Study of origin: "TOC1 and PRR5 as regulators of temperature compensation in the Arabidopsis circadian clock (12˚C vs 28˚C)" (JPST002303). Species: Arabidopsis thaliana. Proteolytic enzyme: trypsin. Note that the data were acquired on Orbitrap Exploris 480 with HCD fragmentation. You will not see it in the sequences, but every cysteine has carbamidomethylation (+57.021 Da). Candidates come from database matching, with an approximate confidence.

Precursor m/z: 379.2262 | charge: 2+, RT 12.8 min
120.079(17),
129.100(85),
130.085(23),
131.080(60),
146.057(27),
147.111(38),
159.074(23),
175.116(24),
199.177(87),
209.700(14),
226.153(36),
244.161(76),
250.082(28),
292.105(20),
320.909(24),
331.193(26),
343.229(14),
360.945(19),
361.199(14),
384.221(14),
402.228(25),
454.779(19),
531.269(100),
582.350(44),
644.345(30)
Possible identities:
#1 LIEASPK (prob. 99%)
Modified residues: none
Bond coverage: 6 of 6
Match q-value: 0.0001
Observed mass: 756.438 Da
Residues whose order the peaks leave open: none
Assigned peaks:
y1: 147.111
y2: 244.161
y3: 331.193
y4: 402.228
y5: 531.269
y6: 644.345
y1-H2O: 129.100
y1-NH3: 130.085
y2-H2O: 226.153
y4-H2O: 384.221
a2: 199.177
internal-AS-CO: 131.080
internal-AS: 159.074